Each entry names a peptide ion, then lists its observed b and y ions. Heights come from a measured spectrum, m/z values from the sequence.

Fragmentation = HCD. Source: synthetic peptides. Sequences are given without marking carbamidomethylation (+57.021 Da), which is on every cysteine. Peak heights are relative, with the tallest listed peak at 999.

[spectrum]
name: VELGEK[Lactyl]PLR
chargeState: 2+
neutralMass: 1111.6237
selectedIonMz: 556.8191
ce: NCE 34
175.119 [229] (y1+); 229.118 [775] (b2+); 288.203 [15] (y2+); 293.190 [11] (y4++); 342.202 [25] (b3+); 357.711 [24] (y5++); 385.256 [361] (y3+); 386.222 [26] (y6++);
442.764 [74] (y7++); 585.372 [303] (y4+); 714.414 [154] (y5+); 771.436 [994] (y6+); 884.520 [999] (y7+); 1013.563 [190] (y8+)

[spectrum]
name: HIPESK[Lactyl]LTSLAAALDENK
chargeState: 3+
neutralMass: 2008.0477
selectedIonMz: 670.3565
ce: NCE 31
147.113 [200] (y1+); 251.150 [664] (b2+); 253.116 [9] (y4++); 261.156 [296] (y2+); 345.177 [60] (y6++); 380.695 [53] (y7++); 382.701 [98] (b6++); 390.198 [133] (y3+);
472.756 [80] (y9++); 477.246 [122] (b4+); 489.766 [316] (b8++); 505.225 [410] (y4+); 516.272 [167] (y10++); 533.282 [39] (b9++); 589.824 [63] (b10++); 618.309 [281] (y5+);
623.338 [39] (y12++); 625.343 [131] (b11++); 689.346 [325] (y6+); 760.384 [999] (y7+); 764.394 [490] (b6+); 831.421 [611] (y8+); 831.433 [611] (y15++); 877.478 [316] (b7+);
936.502 [58] (y17++); 944.505 [157] (y9+); 978.525 [56] (b8+); 1031.537 [99] (y10+); 1065.557 [48] (b9+); 1132.584 [172] (y11+); 1249.679 [23] (b11+)

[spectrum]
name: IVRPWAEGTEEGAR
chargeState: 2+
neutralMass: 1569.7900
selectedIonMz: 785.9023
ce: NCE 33
175.119 [397] (y1+); 213.160 [172] (b2+); 303.178 [310] (y3+); 369.261 [517] (b3+); 432.220 [254] (y4+); 601.775 [110] (y11++); 719.332 [227] (y7+); 1010.542 [129] (b9+);
1139.584 [183] (b10+); 1202.544 [999] (y11+); 1268.627 [330] (b11+); 1358.645 [115] (y12+)

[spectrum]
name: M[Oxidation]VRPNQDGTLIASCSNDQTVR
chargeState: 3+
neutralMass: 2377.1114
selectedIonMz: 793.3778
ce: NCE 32
175.119 [999] (y1+); 274.187 [494] (y2+); 457.711 [56] (b8++); 508.235 [140] (b9++); 564.777 [78] (b10++); 614.308 [30] (b5+); 618.321 [20] (y5+); 732.363 [31] (y6+);
732.859 [15] (y13++); 742.366 [25] (b6+); 819.396 [202] (y7+); 857.393 [14] (b7+); 914.415 [11] (b8+); 1015.463 [47] (b9+); 1128.547 [183] (b10+); 1312.668 [23] (b12+)

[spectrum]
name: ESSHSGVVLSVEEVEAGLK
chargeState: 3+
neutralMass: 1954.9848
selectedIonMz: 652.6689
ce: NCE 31
147.113 [999] (y1+); 260.197 [146] (y2+); 317.218 [212] (y3+); 342.651 [12] (b7++); 441.173 [38] (b4+); 487.264 [83] (y9++); 528.205 [310] (b5+); 587.322 [211] (y11++);
606.299 [22] (b12++); 616.366 [184] (y6+); 684.295 [876] (b7+); 686.390 [70] (y13++); 745.409 [536] (y7+); 783.363 [991] (b8+); 874.452 [935] (y8+); 896.447 [216] (b9+);
973.520 [251] (y9+); 983.479 [40] (b10+); 1060.552 [482] (y10+); 1173.636 [37] (y11+)

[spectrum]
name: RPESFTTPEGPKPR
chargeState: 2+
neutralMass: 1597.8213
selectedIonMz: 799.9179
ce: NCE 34
175.119 [400] (y1+); 254.161 [168] (b2+); 272.172 [203] (y2+); 383.204 [237] (b3+); 470.236 [63] (b4+); 497.319 [59] (y4+); 554.341 [999] (y5+); 712.862 [255] (b13++);
780.436 [145] (y7+); 819.400 [130] (b7+); 881.484 [69] (y8+); 982.532 [63] (y9+); 1045.495 [756] (b9+); 1102.516 [86] (b10+); 1216.632 [345] (y11+); 1327.664 [135] (b12+);
1345.675 [186] (y12+); 1442.727 [700] (y13+)

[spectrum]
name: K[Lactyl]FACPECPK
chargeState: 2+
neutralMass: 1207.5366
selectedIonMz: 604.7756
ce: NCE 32
147.113 [999] (y1+); 244.166 [713] (y2+); 315.649 [172] (y5++); 348.192 [302] (b2+); 419.229 [400] (b3+); 579.260 [150] (b4+); 630.292 [76] (y5+); 676.312 [74] (b5+)